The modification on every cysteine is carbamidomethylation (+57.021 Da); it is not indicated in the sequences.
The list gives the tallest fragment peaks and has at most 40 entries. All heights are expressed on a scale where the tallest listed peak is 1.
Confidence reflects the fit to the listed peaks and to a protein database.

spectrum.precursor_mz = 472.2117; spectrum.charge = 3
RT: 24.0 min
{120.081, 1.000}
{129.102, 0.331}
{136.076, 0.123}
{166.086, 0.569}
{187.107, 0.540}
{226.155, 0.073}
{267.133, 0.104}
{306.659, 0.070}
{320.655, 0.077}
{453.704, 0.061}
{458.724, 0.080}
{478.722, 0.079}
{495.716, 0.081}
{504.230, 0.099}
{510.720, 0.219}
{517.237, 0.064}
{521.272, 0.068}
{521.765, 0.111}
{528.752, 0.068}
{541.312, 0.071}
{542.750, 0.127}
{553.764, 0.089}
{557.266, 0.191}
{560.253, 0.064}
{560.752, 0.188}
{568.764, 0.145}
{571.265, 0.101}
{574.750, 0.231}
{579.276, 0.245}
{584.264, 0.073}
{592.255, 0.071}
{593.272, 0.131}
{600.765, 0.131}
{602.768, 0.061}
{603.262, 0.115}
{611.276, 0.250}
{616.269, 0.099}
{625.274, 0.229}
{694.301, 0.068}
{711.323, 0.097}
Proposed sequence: DVREGM(ox)CRQTF
Certainty: very likely
Not ruled out: DVRDSMCRQTF [long shot]
The evidence is split between these peptides.
Modifications: oxidation on M6
Mass error: +0.2 ppm
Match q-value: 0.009
Protein: Guanine nucleotide-binding protein G(I)/G(S)/G(T) subunit beta-1 (GNB1, P62873)
Residues: 212-222
Organism: Homo sapiens
Measured neutral mass: 1413.613 Da
Peaks accounted for, assuming the first:
120.081: Imm-F
166.086: y1
187.107: a2
267.133: y2
510.720: b8²⁺
557.266: b5
568.764: y9-CH4SO²⁺
574.750: b9²⁺
592.255: y9-NH3²⁺
600.765: y9²⁺
616.269: b10-H2O²⁺
625.274: b10²⁺
694.301: y5-NH3
711.323: y5

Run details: This sample is of Homo sapiens origin. Sample details: material: prefrontal cortex, sarkosyl-insoluble filament extract; clinical group: FTLD-TDP type C; extract: sarkosyl-insoluble, chymotrypsin digest; fraction: 1. enzyme=chymotrypsin. How were the spectra acquired? On Q Exactive Plus, using HCD.